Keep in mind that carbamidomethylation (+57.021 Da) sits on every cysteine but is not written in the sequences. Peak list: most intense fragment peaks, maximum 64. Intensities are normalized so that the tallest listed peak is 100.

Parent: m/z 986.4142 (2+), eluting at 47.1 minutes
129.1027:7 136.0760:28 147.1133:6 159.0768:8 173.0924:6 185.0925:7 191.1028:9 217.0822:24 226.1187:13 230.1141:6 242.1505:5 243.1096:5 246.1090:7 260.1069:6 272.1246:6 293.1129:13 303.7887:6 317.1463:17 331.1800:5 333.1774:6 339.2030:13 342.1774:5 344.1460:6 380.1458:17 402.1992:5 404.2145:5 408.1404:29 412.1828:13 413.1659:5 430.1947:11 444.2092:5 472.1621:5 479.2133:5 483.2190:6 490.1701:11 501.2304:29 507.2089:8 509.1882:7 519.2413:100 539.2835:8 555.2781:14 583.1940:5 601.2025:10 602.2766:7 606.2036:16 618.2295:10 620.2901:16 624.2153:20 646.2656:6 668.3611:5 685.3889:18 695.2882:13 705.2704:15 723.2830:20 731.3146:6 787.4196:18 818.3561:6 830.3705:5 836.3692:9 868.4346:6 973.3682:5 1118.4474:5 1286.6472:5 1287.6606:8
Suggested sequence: SEYEDVLQCNNTPSSGTA, 0.99
Modified residues: only the fixed ones | Precursor mass error: -1.3 ppm | Explained intensity: 67% | Backbone bonds with an ion: 9 of 17 | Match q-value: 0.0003 | Neutral mass: 1970.814 Da | Termini: one end was not made by the enzyme | Residues the ladder does not order: S1-E2, Q8-N11, P13-G16, T17-A18
Ion assignments: {"191.1028": "y2", "519.2413": "y6", "620.2901": "y7", "217.0822": "b2", "380.1458": "b3", "509.1882": "b4", "624.2153": "b5", "723.2830": "b6", "836.3692": "b7", "173.0924": "y2-H2O", "230.1141": "y3-H2O", "317.1463": "y4-H2O", "501.2304": "y6-H2O", "602.2766": "y7-H2O", "830.3705": "y9-H2O", "1118.4474": "y11-H2O", "606.2036": "b5-H2O", "705.2704": "b6-H2O", "818.3561": "b7-H2O", "695.2882": "a6", "159.0768": "int. GT", "185.0925": "int. PS", "242.1505": "int. LQ", "246.1090": "int. SGT", "272.1246": "int. PSS", "293.1129": "int. EY", "344.1460": "int. EDV", "408.1404": "int. YED", "430.1947": "int. PSSGT", "490.1701": "int. CNNT", "507.2089": "int. YEDV", "136.0760": "imm(Y)"}

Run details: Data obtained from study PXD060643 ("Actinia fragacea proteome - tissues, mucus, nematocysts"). Sample from Actinia fragacea. Sample conditions: extract: SDT buffer protein extract, trypsin digest. The protease used was trypsin. Run on Q Exactive HF, fragmented with HCD.